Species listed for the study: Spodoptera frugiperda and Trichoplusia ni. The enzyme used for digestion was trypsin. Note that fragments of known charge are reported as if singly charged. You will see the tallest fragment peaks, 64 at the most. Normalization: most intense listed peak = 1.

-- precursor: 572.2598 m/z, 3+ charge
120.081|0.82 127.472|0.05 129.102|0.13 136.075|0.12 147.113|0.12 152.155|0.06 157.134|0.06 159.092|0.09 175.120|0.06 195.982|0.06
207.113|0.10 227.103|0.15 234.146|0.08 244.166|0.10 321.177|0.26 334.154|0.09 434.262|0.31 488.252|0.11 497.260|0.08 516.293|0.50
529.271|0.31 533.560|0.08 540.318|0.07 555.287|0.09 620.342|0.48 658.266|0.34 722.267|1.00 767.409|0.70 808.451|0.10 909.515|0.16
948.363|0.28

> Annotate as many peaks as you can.
147.113 y1, 234.146 y2, 321.177 y3, 434.262 y4, 620.342 y5, 767.409 y6, 497.260 y8 2+, 722.267 b6, 948.363 b8, 129.102 y1-H2O, 488.252 y8-H2O 2+, 227.103 b2-NH3, 658.266 b6-CH4SO, 334.154 int. FW, 120.081 immonium F, 159.092 immonium W

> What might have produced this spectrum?
KDM(+15.99)ESDPEFWLSSK
Est. probability: 99%

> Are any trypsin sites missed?
1 found, after K1.